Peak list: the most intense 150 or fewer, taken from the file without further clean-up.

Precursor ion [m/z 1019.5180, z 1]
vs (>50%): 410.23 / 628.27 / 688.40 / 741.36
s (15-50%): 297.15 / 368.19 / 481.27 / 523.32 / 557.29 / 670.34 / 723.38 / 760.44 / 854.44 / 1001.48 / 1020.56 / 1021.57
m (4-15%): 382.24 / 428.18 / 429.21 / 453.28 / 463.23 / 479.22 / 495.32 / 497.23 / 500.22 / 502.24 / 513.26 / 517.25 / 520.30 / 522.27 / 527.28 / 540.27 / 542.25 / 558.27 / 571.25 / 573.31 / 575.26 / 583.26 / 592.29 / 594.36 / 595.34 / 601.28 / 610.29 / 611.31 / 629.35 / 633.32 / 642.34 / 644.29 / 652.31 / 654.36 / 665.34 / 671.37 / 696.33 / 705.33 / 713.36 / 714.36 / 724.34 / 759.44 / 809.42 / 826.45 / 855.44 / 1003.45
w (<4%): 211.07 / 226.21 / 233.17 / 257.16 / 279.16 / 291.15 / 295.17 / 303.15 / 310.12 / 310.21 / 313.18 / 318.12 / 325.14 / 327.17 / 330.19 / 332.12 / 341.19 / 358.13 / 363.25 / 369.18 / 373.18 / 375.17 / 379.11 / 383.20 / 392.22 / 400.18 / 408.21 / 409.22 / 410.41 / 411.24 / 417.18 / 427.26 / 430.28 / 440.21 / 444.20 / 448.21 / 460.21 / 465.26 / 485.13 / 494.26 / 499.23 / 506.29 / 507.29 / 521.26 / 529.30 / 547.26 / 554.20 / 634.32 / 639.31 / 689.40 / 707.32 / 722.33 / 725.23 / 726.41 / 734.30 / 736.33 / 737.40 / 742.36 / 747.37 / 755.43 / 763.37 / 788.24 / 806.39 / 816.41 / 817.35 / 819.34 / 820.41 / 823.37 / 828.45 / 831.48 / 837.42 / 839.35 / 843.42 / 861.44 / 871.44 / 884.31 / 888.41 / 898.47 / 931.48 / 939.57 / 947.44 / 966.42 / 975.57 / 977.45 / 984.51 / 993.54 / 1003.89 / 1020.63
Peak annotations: y2 +FL = 279.16; y5 +AGL = 520.30; y7 +PA = 688.40; y8 +A = 759.44; b3 +MEA = 332.12; b5 +PA = 500.22; b6 +A = 571.25; b7 +G = 628.27; b8 +L = 741.36; b9 +F = 888.41; a8 = 713.36; precursor-H2O = 1001.48; int(AAGL) = 313.18; int(PAAGL) = 410.23; int(PAAGL) M+1 = 411.24; y7 M+1 = 689.40; b8 M+1 = 742.36
Assignment: MEAPAAGLFL (confidence 0.85); or MEAPAQLLF (confidence 0.15)
The fragments do not clearly separate these candidates.
Chemical formula: C47H74N10O13S | Theoretical neutral mass: 1018.5158 Da | Explained intensity: 34% | Bonds covered: 7 of 9 | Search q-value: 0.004 | From protein: Dolichyl-diphosphooligosaccharide--protein glycosyltransferase subunit 1 (RPN1, P04843) | Observed mass: 1018.511 Da | Residues the ladder does not order: M1-E2, P4-A5

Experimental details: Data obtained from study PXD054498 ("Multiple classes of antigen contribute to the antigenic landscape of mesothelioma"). The sample originates from Homo sapiens. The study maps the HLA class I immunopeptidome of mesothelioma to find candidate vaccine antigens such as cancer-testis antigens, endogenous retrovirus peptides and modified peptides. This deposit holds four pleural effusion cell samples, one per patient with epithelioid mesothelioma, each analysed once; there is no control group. The sample: material: pleural effusion cells; clinical group: epithelioid malignant pleural mesothelioma; extract: HLA class I peptides (W6/32 immunoprecipitation). Prep note: protease digestion skipped. Measurements were performed with Bruker Daltonics timsTOF series as the instrument.